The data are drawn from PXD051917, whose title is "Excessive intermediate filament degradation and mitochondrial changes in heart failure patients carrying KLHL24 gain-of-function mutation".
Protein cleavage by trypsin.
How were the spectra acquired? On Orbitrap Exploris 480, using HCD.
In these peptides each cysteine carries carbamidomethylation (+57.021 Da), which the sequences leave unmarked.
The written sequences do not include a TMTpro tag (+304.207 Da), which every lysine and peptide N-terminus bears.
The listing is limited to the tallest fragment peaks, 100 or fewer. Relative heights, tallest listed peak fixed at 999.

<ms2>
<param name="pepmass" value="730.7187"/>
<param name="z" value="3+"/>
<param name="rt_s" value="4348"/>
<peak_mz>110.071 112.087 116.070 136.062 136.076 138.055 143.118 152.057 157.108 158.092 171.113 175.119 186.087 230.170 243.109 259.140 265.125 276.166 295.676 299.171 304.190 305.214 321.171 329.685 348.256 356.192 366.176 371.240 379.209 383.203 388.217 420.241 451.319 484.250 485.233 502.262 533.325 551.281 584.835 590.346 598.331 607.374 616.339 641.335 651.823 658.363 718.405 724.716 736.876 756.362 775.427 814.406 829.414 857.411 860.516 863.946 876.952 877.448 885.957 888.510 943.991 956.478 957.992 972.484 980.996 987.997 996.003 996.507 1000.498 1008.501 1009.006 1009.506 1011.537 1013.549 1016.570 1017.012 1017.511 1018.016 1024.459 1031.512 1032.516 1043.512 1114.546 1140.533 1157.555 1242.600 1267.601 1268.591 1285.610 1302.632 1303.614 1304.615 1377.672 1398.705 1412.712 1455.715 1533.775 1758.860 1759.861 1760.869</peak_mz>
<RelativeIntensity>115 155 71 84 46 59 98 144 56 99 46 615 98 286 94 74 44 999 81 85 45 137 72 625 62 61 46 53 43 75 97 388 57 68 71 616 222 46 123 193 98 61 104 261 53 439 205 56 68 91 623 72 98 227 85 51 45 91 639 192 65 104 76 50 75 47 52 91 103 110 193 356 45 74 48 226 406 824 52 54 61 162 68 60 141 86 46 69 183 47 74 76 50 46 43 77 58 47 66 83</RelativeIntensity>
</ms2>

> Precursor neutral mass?
It comes to 2189.134 Da, via (m/z − 1.00728) × 3.

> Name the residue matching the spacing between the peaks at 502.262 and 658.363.
They sit 156.101 apart, and that matches arginine (R) (residue mass 156.101).

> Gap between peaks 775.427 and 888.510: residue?
Difference 113.083, in line with leucine or isoleucine (L/I) (residue mass 113.084).

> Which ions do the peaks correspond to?
175.119 -> y1 +R; 276.166 -> y2 +T; 502.262 -> y4 +PE; 658.363 -> y5 +R; 329.685 -> y5++; 1302.632 -> y11; 651.823 -> y11++; 736.876 -> y13++ +GI; 829.414 -> y15++ +GQ; 885.957 -> y16++ +L; 420.241 -> b1 +D; 533.325 -> b2 +L; 590.346 -> b3 +G; 718.405 -> b4 +Q; 775.427 -> b5 +G; 888.510 -> b6 +I; 1016.570 -> b7 +Q; 957.992 -> b15++; 157.108 -> y1-H2O; 158.092 -> y1-NH3; 259.140 -> y2-NH3; 484.250 -> y4-H2O; 485.233 -> y4-NH3; 641.335 -> y5-NH3; 321.171 -> y5-NH3++; 756.362 -> y6-NH3; 857.411 -> y7-NH3; 956.478 -> y8-NH3; 1043.512 -> y9-NH3; 1157.555 -> y10-NH3; 1285.610 -> y11-NH3; 1398.705 -> y12-NH3; 1455.715 -> y13-NH3; 876.952 -> y16-H2O++; 877.448 -> y16-NH3++; 860.516 -> a6; 724.716 -> p-H2O+++; 143.118 -> int. LG-CO; 171.113 -> int. LG; 186.087 -> int. GQ; 243.109 -> int. QN; 299.171 -> int. LGQ; 356.192 -> int. IQN; 383.203 -> int. RPE; 112.087 -> R-NH3 immonium; 305.214 -> whole tag

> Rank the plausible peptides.
1. DLGQGIQNSVTDRPETR (confidence 99%)